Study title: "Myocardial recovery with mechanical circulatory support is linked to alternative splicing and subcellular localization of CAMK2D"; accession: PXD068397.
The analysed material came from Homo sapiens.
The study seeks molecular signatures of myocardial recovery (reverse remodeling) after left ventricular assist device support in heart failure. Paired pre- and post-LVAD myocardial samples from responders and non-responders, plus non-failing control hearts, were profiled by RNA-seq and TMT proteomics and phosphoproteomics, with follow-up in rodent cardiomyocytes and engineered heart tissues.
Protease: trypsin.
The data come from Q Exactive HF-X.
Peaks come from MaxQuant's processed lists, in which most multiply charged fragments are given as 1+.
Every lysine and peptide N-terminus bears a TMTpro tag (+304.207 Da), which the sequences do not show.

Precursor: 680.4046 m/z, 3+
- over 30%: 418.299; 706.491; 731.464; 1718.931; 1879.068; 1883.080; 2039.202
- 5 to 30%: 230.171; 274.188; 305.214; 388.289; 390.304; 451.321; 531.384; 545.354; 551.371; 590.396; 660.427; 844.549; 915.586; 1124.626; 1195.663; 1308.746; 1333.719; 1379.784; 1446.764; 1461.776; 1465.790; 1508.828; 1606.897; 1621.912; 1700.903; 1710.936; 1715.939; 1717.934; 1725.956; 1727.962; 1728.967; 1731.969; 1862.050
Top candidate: ILEALASSEDVRK - near certain
PTMs: only the fixed ones | Matched intensity: 56% | Species: Homo sapiens | Measured neutral mass: 2038.192 Da | Residues whose order the peaks leave open: S7-D10, V11-R12
Labelled peaks: 305.214 intact tag | 390.304 a1 | 418.299 b1 | 451.321 y1 | 531.384 b2 | 590.396 y2-NH3 | 660.427 b3 | 706.491 y3 | 731.464 b4 | 844.549 b5 | 915.586 b6 | 1124.626 y7 | 1195.663 y8 | 1308.746 y9 | 1333.719 b10 | 1379.784 y10 | 1508.828 y11 | 1621.912 y12 | 2039.202 parent